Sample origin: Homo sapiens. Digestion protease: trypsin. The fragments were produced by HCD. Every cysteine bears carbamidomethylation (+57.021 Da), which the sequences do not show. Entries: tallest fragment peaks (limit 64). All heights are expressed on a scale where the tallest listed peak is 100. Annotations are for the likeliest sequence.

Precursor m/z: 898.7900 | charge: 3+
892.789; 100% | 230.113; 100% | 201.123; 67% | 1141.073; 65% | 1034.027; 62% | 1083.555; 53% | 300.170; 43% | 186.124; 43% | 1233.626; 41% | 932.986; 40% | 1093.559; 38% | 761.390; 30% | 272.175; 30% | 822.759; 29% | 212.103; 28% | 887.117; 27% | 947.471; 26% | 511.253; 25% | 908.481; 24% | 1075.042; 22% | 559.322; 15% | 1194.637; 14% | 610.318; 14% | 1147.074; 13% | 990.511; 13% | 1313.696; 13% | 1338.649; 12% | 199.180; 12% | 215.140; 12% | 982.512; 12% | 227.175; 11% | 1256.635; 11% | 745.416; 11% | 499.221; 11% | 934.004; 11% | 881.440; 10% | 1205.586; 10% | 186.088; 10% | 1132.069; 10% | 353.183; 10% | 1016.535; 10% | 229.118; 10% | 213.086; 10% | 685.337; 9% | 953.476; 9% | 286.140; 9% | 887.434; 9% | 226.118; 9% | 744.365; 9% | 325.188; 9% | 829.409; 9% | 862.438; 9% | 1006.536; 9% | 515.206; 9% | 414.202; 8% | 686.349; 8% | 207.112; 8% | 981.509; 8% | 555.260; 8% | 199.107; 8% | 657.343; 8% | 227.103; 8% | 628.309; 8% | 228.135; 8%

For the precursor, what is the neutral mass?
2693.348 Da. Working: subtract the proton mass 1.00728 from the m/z, then multiply by 3.

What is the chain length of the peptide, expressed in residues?
23 residues.

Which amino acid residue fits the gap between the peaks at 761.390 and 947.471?
The observed gap, 186.081, agrees with the residue mass of tryptophan (W), 186.079.

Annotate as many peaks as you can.
761.39 = y7, 947.47 = y8 +W, 1338.65 = y11 +DYI, 932.99 = y15^2+, 990.51 = y16^2+ +D, 1034.03 = y17^2+ +S, 1083.56 = y18^2+ +V, 1141.07 = y19^2+ +D, 1233.63 = y21^2+ +GK, 822.76 = y21^3+, 229.12 = b2 +EV, 286.14 = b3 +G, 1075.04 = b18^2+, 744.37 = y7-NH3, 1205.59 = y10-H2O, 981.51 = y16-H2O^2+, 1132.07 = y19-H2O^2+, 199.11 = b4-NH3^2+, 511.25 = b5-H2O, 610.32 = b6-H2O, 201.12 = a2, 892.79 = p-H2O^3+, 186.12 = int GK, 215.14 = int TL, 228.14 = int LN, 272.18 = int IW-CO, 300.17 = int IW

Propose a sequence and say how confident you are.
  EVGKDVSDEKLRDYIWNTLNSGR	near certain